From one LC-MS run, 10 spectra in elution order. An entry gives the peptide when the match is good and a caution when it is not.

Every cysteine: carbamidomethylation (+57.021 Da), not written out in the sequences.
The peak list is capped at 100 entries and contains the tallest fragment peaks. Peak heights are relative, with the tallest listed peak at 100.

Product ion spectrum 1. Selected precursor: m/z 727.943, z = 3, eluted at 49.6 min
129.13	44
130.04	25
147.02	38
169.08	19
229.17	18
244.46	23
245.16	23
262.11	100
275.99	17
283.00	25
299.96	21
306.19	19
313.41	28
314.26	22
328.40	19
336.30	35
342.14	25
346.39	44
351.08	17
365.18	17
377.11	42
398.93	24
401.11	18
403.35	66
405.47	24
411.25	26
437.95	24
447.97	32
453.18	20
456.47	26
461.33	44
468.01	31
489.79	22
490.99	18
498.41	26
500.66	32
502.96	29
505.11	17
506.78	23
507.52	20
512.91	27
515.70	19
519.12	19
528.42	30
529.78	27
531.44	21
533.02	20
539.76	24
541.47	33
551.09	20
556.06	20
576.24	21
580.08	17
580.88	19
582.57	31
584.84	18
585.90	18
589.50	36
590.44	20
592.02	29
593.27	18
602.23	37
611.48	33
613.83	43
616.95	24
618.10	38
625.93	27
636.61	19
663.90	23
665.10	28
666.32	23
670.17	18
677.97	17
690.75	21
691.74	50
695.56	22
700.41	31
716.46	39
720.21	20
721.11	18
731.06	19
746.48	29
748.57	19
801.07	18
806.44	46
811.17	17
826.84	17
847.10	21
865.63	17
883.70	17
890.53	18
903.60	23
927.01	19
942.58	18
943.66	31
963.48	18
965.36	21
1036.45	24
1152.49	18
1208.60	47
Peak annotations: nothing assigned
Peptide: unidentified

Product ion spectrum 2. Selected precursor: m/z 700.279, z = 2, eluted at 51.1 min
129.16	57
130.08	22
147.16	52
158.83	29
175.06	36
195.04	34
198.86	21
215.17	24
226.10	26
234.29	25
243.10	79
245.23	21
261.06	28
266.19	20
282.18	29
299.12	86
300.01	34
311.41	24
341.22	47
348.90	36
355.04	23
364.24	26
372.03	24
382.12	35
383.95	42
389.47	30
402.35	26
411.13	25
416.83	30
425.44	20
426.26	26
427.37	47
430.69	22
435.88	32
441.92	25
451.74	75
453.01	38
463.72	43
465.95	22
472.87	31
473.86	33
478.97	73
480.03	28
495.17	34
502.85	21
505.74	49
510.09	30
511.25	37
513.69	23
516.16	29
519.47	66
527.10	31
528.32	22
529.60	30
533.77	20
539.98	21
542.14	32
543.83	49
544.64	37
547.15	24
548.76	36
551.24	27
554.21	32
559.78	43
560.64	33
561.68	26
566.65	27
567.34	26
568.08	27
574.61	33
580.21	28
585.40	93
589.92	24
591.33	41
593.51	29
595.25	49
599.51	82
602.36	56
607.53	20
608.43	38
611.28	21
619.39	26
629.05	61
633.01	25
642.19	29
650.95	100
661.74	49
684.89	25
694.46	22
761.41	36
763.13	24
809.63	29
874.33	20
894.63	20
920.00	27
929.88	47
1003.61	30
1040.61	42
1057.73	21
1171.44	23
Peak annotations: 129.16 [y(1)-H2O], 147.16 [y(1)], 282.18 [b(2)], 299.12 [b(3)-H3PO4], 519.47 [y(4)], 559.78 [y(9)^2], 650.95 [p-H3PO4^2], 761.41 [y(6)], 874.33 [y(7)], 1003.61 [y(8)]
Peptide: S[Phospho]NDEINQNEEK
Posterior probability: 75%
Other contenders: n/a

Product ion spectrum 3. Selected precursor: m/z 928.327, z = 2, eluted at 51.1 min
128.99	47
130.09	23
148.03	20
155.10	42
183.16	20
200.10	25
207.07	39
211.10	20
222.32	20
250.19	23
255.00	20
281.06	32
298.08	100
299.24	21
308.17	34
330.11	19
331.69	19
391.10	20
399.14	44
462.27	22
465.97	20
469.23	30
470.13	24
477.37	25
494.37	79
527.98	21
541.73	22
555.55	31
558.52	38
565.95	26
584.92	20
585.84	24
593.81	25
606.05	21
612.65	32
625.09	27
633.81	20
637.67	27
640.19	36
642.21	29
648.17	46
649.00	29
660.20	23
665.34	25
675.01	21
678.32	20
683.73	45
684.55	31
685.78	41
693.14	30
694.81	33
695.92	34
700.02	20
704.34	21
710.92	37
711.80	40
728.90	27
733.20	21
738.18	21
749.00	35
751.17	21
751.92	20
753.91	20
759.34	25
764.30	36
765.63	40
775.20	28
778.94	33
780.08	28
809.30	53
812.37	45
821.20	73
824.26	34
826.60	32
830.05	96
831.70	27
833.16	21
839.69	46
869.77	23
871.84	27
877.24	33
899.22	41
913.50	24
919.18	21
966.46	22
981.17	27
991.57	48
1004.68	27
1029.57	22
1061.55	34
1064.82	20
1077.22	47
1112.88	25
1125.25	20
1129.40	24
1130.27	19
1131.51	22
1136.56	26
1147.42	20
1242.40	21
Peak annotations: nothing assigned
Peptide: none found

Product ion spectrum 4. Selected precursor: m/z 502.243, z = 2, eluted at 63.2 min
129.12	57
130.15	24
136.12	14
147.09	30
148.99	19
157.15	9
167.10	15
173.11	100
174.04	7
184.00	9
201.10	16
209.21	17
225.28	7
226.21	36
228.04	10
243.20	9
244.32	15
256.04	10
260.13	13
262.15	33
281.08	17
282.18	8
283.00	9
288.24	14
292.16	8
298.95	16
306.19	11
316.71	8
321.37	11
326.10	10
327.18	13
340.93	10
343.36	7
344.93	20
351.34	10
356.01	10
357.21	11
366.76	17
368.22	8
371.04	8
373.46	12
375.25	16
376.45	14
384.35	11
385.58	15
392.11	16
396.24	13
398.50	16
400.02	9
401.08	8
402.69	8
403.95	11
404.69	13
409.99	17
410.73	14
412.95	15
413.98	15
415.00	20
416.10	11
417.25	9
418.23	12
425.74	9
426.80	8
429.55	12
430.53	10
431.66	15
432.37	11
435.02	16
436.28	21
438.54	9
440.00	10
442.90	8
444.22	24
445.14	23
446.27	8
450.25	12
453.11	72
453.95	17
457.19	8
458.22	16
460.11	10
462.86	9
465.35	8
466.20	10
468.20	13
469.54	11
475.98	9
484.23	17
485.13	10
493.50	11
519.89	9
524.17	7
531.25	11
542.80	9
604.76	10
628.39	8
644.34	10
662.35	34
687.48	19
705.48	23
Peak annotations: nothing assigned
Peptide: no reliable match

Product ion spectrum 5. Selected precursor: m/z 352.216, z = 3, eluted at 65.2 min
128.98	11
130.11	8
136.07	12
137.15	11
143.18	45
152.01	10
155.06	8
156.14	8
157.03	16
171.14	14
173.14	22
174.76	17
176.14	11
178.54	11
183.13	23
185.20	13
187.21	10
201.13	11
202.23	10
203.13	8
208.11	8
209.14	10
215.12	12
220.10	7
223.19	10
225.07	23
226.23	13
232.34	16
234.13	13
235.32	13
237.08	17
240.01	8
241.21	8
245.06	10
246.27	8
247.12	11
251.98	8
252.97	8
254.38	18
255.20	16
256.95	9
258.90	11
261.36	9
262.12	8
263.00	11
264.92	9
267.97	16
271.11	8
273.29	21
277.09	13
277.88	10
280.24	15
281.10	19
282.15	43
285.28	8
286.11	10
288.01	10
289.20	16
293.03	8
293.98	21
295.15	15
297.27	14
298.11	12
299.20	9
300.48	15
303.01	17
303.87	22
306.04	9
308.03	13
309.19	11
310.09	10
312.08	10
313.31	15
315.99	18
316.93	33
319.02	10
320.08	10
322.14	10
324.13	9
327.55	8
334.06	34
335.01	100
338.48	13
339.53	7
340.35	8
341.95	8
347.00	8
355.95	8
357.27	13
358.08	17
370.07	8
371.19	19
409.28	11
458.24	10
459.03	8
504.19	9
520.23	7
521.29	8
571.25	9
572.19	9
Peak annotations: nothing assigned
Peptide: unassigned

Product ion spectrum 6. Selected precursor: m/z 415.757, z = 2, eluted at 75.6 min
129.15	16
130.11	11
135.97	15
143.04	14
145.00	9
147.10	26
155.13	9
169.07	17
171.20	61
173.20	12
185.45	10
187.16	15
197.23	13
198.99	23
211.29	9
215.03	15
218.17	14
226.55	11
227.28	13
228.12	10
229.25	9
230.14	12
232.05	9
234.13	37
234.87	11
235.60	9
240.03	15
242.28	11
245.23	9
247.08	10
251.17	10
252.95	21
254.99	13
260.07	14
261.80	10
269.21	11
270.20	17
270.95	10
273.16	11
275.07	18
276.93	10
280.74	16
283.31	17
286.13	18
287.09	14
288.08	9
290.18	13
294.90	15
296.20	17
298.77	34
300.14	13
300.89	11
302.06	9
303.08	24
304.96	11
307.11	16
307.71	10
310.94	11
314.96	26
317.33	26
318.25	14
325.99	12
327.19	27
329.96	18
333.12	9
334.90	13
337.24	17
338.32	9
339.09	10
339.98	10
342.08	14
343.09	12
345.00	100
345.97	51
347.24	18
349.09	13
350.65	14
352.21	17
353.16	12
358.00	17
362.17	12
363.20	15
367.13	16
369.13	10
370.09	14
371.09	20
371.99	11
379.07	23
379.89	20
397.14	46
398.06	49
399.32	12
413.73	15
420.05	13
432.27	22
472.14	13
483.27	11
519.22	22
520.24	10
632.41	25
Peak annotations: 147.10 [y(1)], 171.20 [a(2)], 234.13 [y(2)], 347.24 [y(3)], 519.22 [y(5)], 520.24 [y(5)+i], 632.41 [y(6)]
Peptide: VVLGDLSK
Posterior probability: 75%
Other contenders: n/a

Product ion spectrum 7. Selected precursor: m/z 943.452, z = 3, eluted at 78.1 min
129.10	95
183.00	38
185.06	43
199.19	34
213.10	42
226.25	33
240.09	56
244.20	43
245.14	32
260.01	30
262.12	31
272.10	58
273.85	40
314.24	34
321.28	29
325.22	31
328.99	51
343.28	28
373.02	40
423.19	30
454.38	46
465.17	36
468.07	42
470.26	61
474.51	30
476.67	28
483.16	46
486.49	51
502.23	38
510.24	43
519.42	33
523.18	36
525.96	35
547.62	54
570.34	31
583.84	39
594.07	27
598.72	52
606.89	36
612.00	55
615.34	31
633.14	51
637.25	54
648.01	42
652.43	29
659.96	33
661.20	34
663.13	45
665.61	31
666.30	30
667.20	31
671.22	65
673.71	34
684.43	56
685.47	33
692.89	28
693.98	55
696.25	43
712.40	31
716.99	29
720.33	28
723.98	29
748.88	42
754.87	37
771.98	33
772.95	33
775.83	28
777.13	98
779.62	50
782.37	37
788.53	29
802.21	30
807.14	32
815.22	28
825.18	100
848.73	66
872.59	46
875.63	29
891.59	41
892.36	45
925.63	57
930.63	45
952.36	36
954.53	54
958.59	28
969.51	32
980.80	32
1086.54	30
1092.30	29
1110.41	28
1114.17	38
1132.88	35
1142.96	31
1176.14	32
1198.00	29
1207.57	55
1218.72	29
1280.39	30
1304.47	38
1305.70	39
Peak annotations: 129.10 [y(1)-H2O], 262.12 [y(2)], 314.24 [a(3)], 470.26 [b(4)], 696.25 [y(12)^2], 777.13 [y(6)], 892.36 [y(7)], 1092.30 [y(9)], 1207.57 [y(10)], 1304.47 [y(11)]
Peptide: KNVQQLNQNELQSPDSIDEQEEDK
Posterior probability: 90%
Other contenders: n/a

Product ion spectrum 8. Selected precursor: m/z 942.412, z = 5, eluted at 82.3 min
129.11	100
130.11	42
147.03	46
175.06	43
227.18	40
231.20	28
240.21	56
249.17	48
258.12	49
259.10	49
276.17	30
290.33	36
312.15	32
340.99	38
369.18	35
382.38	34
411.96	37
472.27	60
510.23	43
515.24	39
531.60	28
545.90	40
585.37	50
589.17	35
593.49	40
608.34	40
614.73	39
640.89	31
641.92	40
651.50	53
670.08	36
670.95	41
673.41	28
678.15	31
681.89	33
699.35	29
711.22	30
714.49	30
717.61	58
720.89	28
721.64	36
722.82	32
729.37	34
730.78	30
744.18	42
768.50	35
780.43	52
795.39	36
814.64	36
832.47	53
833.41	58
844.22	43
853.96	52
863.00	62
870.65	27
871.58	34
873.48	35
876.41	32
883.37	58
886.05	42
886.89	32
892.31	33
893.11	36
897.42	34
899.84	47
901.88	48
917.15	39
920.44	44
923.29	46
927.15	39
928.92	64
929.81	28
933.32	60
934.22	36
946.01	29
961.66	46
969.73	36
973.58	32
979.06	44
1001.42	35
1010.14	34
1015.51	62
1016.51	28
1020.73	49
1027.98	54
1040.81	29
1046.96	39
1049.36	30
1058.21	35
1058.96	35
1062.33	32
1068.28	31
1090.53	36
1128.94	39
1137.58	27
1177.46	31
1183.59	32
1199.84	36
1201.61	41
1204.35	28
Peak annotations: nothing assigned
Peptide: no reliable match

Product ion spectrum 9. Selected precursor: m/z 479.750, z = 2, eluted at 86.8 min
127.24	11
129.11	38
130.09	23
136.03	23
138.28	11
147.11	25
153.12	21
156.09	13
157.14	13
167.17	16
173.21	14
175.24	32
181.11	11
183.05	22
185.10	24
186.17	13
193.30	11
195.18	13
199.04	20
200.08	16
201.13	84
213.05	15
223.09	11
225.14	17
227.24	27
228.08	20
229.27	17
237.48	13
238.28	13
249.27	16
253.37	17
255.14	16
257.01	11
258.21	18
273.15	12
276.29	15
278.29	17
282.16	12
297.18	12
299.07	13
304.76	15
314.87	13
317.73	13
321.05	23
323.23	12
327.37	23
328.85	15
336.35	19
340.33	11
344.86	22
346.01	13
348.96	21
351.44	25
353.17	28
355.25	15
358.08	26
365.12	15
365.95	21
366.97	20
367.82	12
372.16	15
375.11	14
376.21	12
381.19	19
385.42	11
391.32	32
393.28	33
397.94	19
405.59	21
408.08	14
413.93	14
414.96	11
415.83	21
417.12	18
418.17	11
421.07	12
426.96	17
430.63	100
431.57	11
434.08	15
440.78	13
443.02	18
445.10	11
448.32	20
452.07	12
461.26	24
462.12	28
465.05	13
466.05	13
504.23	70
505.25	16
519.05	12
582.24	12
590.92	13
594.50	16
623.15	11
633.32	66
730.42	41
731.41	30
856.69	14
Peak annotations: 175.24 [y(1)], 201.13 [a(2)], 391.32 [y(3)], 504.23 [y(4)], 505.25 [y(4)+i], 633.32 [y(5)], 730.42 [y(6)]
Peptide: DLPELTDR
Posterior probability: 70%
Other contenders: n/a

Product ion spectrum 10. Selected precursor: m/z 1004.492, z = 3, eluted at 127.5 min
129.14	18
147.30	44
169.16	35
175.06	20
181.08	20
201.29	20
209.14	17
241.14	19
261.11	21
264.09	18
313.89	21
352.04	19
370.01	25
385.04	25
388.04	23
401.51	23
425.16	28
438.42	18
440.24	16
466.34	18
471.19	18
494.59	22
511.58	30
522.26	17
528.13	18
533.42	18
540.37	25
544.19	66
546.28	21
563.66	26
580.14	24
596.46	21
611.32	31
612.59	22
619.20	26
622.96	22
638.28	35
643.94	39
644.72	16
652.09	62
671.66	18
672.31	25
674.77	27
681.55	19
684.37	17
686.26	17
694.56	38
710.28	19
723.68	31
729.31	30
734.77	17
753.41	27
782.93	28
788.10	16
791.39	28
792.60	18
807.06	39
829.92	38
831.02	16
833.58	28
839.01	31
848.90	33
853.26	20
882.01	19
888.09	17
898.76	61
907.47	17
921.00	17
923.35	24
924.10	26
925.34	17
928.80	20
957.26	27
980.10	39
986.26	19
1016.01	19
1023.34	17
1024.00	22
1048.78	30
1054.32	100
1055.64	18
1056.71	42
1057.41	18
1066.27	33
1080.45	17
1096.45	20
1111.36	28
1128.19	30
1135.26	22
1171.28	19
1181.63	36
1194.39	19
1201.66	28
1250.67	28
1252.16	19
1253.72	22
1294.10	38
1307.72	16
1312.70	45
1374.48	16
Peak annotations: nothing assigned
Peptide: no confident match

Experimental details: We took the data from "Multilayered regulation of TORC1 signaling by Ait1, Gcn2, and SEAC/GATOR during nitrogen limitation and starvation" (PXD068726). This one is from Saccharomyces cerevisiae. The study examines how the TORC1 regulators Ait1, Gcn2 and SEAC/GATOR tune TORC1 signalling in budding yeast as cells shift from glutamine to proline medium and then to complete nitrogen starvation. Phosphoproteomics, with total protein measured from the enrichment flow-through, is compared across mutant strains and nitrogen conditions. The digest was prepared with trypsin. Instrument of acquisition: Orbitrap Fusion Lumos. MS2 resolution: low (0.5 m/z tolerance).